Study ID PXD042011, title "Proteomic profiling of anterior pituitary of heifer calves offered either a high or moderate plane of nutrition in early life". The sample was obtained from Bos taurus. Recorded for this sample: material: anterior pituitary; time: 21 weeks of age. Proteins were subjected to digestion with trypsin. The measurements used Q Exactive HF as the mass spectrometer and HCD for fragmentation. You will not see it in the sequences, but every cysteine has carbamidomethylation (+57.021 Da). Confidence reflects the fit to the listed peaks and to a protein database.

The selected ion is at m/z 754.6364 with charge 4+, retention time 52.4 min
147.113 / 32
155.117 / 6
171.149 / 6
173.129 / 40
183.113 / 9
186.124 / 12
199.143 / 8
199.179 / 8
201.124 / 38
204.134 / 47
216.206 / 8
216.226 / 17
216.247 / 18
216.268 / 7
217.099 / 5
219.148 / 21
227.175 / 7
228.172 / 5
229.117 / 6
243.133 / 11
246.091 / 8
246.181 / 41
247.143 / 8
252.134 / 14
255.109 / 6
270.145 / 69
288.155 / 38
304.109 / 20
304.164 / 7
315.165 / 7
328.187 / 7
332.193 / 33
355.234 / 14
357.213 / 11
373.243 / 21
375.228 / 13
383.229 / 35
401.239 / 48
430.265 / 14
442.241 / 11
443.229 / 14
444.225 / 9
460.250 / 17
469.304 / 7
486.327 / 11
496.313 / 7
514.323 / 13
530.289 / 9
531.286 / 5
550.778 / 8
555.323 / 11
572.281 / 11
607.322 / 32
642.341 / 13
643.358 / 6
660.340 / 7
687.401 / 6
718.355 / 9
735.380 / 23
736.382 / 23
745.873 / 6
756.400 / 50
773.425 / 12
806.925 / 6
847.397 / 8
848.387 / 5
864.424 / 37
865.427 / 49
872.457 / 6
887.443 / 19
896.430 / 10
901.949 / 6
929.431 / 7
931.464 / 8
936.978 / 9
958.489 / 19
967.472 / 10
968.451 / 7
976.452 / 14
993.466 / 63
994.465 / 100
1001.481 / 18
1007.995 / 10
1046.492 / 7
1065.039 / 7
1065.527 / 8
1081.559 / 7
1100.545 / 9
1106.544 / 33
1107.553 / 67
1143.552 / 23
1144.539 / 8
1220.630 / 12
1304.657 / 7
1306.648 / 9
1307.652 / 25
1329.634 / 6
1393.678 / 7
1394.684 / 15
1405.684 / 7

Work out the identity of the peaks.
| m/z | ion |
|---|---|
| 147.11 | y1 |
| 228.17 | y2-H2O |
| 246.18 | y2 |
| 255.11 | b2-NH3 |
| 315.17 | internal LSN |
| 328.19 | internal VID |
| 357.21 | y3-H2O |
| 375.23 | y3 |
| 442.24 | b4 |
| 444.23 | b8++ |
| 550.78 | b10++ |
| 555.32 | b5 |
| 572.28 | y10++ |
| 607.32 | b11++ |
| 687.40 | y6 |
| 756.40 | b7 |
| 806.93 | b14++ |
| 887.44 | b8 |
| 901.95 | y15++ |
| 931.46 | y8 |
| 936.98 | b16++ |
| 958.49 | y16++ |
| 1001.48 | b9 |
| 1046.49 | y9 |
| 1065.04 | y18++ |
| 1100.55 | b10 |
| 1143.55 | y10 |

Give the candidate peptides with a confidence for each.
1. DRVALSNMNVIDRKPYPDDENVVEVK 99%
Further peaks fit a co-eluting peptide: ISSLLEEQFQQGK/2 at m/z 753.89, with b2 201.12, y2 204.13, b3 288.16, y3 332.19, b4 401.24, y4 460.25, b5 514.32, y6 735.38, y7 864.42, y8 993.47, y9 1106.54